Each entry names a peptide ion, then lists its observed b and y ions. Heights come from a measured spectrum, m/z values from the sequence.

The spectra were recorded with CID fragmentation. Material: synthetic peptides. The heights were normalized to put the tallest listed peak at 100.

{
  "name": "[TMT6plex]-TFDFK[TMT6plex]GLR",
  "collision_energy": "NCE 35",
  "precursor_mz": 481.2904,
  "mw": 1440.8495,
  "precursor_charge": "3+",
  "masses": [175.12, 331.22, 351.74, 425.28, 549.32, 556.33, 577.83, 593.31, 634.38],
  "heights": [6, 2, 1, 100, 9, 4, 24, 54, 33],
  "assignment": ["y1", "b1", "y4(2+)", "y5(2+)", "b5(2+)", "y7(2+)", "b6(2+)", "b3", "b7(2+)"]
}

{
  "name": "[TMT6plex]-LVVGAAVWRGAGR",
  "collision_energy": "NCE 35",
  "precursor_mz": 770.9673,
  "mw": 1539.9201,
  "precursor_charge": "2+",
  "masses": [343.25, 360.20, 436.75, 442.32, 472.26, 500.78, 516.30, 541.39, 550.31, 591.37, 598.41, 599.84, 619.88, 655.40, 669.45, 683.91, 702.38, 740.49, 801.45, 839.56, 872.48, 943.52, 1000.54, 1025.63, 1099.61, 1181.74, 1198.68, 1309.79, 1366.82],
  "heights": [31, 8, 2, 24, 2, 1, 4, 19, 3, 10, 10, 6, 1, 7, 11, 26, 5, 100, 3, 19, 6, 15, 14, 5, 11, 13, 10, 1, 10],
  "assignment": ["b1", "y4", "y8(2+)", "b2", "y9(2+)", "y10(2+)", "y5", "b3", "y11(2+)", "b9(2+)", "b4", "y12(2+)", "b10(2+)", "b11(2+)", "b5", "b12(2+)", "y6", "b6", "y7", "b7", "y8", "y9", "y10", "b8", "y11", "b9", "y12", "b11", "b12"]
}

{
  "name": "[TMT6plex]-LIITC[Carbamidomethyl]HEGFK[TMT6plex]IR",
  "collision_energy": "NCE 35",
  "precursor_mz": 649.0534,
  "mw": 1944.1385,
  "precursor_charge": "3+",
  "masses": [323.23, 343.25, 396.77, 425.28, 456.34, 484.28, 489.80, 548.80, 558.33, 569.42, 577.32, 638.35, 670.47, 688.87, 745.41, 792.53, 801.95, 829.48, 830.50, 849.55, 886.02, 967.56, 978.59, 1096.60, 1115.65],
  "heights": [7, 45, 3, 100, 21, 17, 17, 21, 21, 21, 21, 31, 17, 28, 52, 7, 86, 21, 21, 45, 38, 7, 10, 24, 3],
  "assignment": ["y3(2+)", "b1", "y4(2+)", "y5(2+)", "b2", "b6(2+)", "y6(2+)", "b7(2+)", "y7(2+)", "b3", "b8(2+)", "y8(2+)", "b4", "y9(2+)", "y10(2+)", "y4", "y11(2+)", "b10(2+)", "b5", "y5", "b11(2+)", "b6", "y6", "b7", "y7"]
}

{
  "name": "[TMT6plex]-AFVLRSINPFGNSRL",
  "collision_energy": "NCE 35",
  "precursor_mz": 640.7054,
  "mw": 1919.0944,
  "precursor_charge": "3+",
  "masses": [245.14, 273.65, 301.21, 375.24, 395.71, 408.77, 448.28, 452.28, 489.28, 508.83, 509.28, 546.30, 547.34, 552.79, 565.85, 614.37, 630.84, 660.43, 687.91, 693.37, 716.42, 736.92, 773.44, 790.42, 810.45, 816.53, 903.56, 904.46, 1016.65, 1017.55, 1104.58, 1130.69],
  "heights": [4, 6, 13, 4, 15, 43, 19, 21, 8, 15, 8, 28, 49, 8, 79, 26, 13, 28, 70, 19, 55, 15, 100, 100, 64, 30, 2, 36, 4, 15, 21, 6],
  "assignment": ["y4(2+)", "y5(2+)", "b1", "y3", "y7(2+)", "b5(2+)", "b2", "b6(2+)", "y4", "b7(2+)", "y9(2+)", "y5", "b3", "y10(2+)", "b8(2+)", "b9(2+)", "y11(2+)", "b4", "b10(2+)", "y6", "b11(2+)", "y13(2+)", "b12(2+)", "y7", "y14(2+)", "b5", "b6", "y8", "b7", "y9", "y10", "b8"]
}

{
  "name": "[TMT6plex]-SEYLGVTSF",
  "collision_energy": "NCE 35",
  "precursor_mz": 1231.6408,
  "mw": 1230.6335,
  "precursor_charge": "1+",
  "masses": [446.24, 609.31, 722.39, 779.41, 878.48, 979.53, 1066.56],
  "heights": [20, 34, 46, 76, 100, 52, 33],
  "assignment": ["b2", "b3", "b4", "b5", "b6", "b7", "b8"]
}

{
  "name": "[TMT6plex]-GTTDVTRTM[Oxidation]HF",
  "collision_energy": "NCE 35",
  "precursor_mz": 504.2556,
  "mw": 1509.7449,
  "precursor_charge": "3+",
  "masses": [166.09, 303.15, 388.24, 404.69, 454.23, 480.77, 489.29, 531.29, 551.23, 604.31, 673.34, 703.38, 707.33, 808.38],
  "heights": [8, 7, 2, 3, 65, 7, 11, 5, 4, 100, 96, 3, 1, 4],
  "assignment": ["y1", "y2", "b2", "y6(2+)", "y7(2+)", "b7(2+)", "b3", "b8(2+)", "y4", "b4", "b10(2+)", "b5", "y5", "y6"]
}

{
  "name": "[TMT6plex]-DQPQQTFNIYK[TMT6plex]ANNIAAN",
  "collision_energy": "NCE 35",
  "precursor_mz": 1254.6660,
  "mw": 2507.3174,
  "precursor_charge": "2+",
  "masses": [473.26, 570.31, 698.37, 826.43, 905.99, 911.50, 927.47, 947.02, 1004.04, 1018.54, 1044.60, 1061.06, 1074.54, 1082.57, 1117.60, 1153.12, 1188.58, 1207.66, 1301.67, 1320.75, 1434.79, 1464.73, 1581.86, 1682.91, 1810.96, 1821.99, 1893.03],
  "heights": [16, 2, 9, 16, 2, 50, 11, 38, 28, 3, 11, 56, 16, 1, 61, 100, 89, 17, 26, 5, 7, 19, 6, 6, 2, 6, 3],
  "assignment": ["b2", "b3", "b4", "b5", "y14(2+)", "b11(2+)", "b6", "b12(2+)", "b13(2+)", "y16(2+)", "y8", "b14(2+)", "b7", "y17(2+)", "b15(2+)", "b16(2+)", "b8", "y9", "b9", "y10", "y11", "b10", "y12", "y13", "y14", "b11", "b12"]
}

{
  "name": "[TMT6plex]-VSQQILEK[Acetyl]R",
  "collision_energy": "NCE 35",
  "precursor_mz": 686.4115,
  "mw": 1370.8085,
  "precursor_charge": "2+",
  "masses": [329.24, 345.22, 416.27, 474.27, 544.33, 587.35, 672.39, 700.44, 785.47, 828.49, 898.56, 956.55, 1027.60, 1043.58, 1197.70],
  "heights": [26, 77, 14, 8, 14, 15, 34, 11, 43, 10, 40, 10, 100, 70, 15],
  "assignment": ["b1", "y2", "b2", "y3", "b3", "y4", "b4", "y5", "b5", "y6", "b6", "y7", "b7", "y8", "b8"]
}

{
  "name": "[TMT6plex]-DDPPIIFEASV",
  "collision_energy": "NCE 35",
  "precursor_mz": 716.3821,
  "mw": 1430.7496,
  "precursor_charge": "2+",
  "masses": [276.16, 345.20, 405.20, 552.27, 557.28, 654.33, 665.35, 767.41, 880.50, 972.54, 1027.57, 1156.61, 1227.65],
  "heights": [4, 4, 7, 32, 7, 4, 25, 46, 100, 4, 43, 29, 4],
  "assignment": ["y3", "b1", "y4", "y5", "b3", "b4", "y6", "b5", "b6", "y9", "b7", "b8", "b9"]
}

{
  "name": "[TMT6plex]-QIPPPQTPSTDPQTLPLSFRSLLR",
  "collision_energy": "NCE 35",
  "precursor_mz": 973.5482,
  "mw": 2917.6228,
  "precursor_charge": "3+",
  "masses": [358.23, 471.31, 764.45, 890.53, 916.01, 991.58, 1088.63, 1127.61, 1175.66, 1216.16, 1224.67, 1281.21, 1372.76, 1391.74, 1527.90],
  "heights": [5, 8, 100, 2, 1, 2, 1, 2, 2, 3, 38, 5, 3, 23, 10],
  "assignment": ["b1", "b2", "y13(2+)", "b6", "y16(2+)", "b7", "b8", "y20(2+)", "b9", "b20(2+)", "y22(2+)", "y23(2+)", "b23(2+)", "b11", "y13"]
}

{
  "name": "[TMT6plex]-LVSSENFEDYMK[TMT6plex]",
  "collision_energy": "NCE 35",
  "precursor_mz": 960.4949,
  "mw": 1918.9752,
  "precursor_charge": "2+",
  "masses": [343.25, 376.28, 442.32, 507.32, 529.35, 588.28, 616.39, 652.81, 670.38, 745.43, 785.41, 859.47, 914.45, 1006.54, 1061.52, 1135.58, 1175.56, 1250.61, 1304.60, 1391.64, 1413.67, 1478.67, 1544.71, 1577.74],
  "heights": [23, 21, 24, 12, 14, 3, 8, 2, 100, 21, 24, 19, 15, 11, 14, 19, 23, 84, 9, 16, 11, 35, 10, 22],
  "assignment": ["b1", "y1", "b2", "y2", "b3", "y7(2+)", "b4", "y8(2+)", "y3", "b5", "y4", "b6", "y5", "b7", "y6", "b8", "y7", "b9", "y8", "y9", "b10", "y10", "b11", "y11"]
}

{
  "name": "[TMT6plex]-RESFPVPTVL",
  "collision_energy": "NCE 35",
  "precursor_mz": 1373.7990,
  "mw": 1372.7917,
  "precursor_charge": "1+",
  "masses": [386.27, 429.27, 515.31, 602.35, 625.39, 749.41, 772.46, 846.47, 945.54, 988.53, 1042.59, 1143.64, 1242.70],
  "heights": [6, 6, 12, 12, 7, 27, 4, 7, 45, 1, 7, 33, 100],
  "assignment": ["b1", "y4", "b2", "b3", "y6", "b4", "y7", "b5", "b6", "y9", "b7", "b8", "b9"]
}